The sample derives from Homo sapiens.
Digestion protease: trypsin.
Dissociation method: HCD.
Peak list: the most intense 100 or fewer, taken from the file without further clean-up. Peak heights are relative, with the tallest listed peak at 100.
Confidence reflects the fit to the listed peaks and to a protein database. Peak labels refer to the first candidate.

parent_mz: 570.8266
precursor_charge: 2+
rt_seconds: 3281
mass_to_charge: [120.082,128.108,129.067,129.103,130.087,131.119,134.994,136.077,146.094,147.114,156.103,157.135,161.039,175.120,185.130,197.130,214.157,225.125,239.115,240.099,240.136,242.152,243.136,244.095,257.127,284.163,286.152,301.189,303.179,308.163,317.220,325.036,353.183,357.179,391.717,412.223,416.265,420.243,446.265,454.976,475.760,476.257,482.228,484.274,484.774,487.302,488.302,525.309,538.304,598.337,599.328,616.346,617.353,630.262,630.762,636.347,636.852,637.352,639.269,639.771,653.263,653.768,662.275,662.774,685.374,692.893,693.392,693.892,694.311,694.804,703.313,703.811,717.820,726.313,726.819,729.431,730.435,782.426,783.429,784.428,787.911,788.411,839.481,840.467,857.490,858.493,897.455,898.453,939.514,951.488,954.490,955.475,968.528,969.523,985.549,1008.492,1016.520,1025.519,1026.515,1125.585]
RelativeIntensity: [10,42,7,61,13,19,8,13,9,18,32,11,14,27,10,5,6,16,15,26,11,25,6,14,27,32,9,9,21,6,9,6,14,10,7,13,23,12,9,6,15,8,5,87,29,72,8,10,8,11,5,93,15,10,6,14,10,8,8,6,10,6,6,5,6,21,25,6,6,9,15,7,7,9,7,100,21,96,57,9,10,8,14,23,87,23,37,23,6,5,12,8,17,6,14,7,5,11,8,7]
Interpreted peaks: 175.120 [y1], 303.179 [y2], 416.265 [y3], 487.302 [y4], 616.346 [y5], 729.431 [y6], 857.490 [y7], 985.549 [y8], 156.103 [b1], 284.163 [b2], 412.223 [b3], 525.309 [b4], 286.152 [y2-NH3], 598.337 [y5-H2O], 839.481 [y7-H2O], 840.467 [y7-NH3], 420.243 [y7-H2O++], 968.528 [y8-NH3], 484.274 [y8-H2O++], 128.108 [a1], 157.135 [AL-CO internal], 185.130 [AL internal], 214.157 [QL-CO internal], 225.125 [LE-H2O internal], 242.152 [QL internal], 243.136 [LE internal], 257.127 [QQ internal], 484.774 [y8-H2O++ 13C], 488.302 [y4 13C], 617.353 [y5 13C], 730.435 [y6 13C], 858.493 [y7 13C], 969.523 [y8-NH3 13C]
Sequence: (ac)-IQQLEALQR
Conf.: 0.99
Formula: C49H85N15O16
Theoretical neutral mass: 1139.6299 Da
Precursor error: +7.7 ppm
Matched intensity: 52%
Protein match: Aldehyde dehydrogenase, dimeric NADP-preferring (ALDH3A1, P30838)
Position in protein: 27-35
Organism: Homo sapiens
Stretches of unproven order: none